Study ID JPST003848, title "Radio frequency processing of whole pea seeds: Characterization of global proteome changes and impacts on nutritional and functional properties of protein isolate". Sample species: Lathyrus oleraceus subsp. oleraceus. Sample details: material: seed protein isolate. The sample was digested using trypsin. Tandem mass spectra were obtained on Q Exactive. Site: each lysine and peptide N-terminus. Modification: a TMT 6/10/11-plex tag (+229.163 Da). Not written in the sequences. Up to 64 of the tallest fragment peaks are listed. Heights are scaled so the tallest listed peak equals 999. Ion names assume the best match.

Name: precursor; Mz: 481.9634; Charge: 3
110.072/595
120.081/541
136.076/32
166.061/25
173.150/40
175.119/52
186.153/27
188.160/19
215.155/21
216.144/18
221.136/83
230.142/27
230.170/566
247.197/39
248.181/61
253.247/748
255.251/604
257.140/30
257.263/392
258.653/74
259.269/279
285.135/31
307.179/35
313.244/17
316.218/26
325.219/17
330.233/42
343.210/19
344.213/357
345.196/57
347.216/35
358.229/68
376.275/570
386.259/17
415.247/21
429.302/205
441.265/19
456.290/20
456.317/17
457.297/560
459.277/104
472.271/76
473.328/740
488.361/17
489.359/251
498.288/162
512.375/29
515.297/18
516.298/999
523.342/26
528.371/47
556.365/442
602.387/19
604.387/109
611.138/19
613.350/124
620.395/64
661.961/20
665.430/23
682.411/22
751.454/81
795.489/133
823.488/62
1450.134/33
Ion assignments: 376.275 -> y1 +K | 489.359 -> y2 +L | 604.387 -> y3 +D | 751.454 -> y4 +F | 344.213 -> b1 +N | 457.297 -> b2 +I | 556.365 -> b3 +V | 347.216 -> b4²⁺ +H | 316.218 -> a1 | 429.302 -> a2 | 528.371 -> a3 | 110.072 -> H immonium | 120.081 -> F immonium | 230.170 -> intact tag
Likeliest peptide: NIVHFDLK, 98%
Modified residues: only the fixed ones | Molecular formula: C62[13C]8H112N14[15N]2O16 | Precursor mass error: +2.2 ppm | Share of listed intensity explained: 44% | Order taken from the database: none
Probable co-eluting peptide: QTGPPIFPK (3+, m/z 481.63): 459.277 -> b2 | 473.328 -> y2 | 516.298 -> b3 | 613.350 -> b4 | 620.395 -> y3 | 823.488 -> b6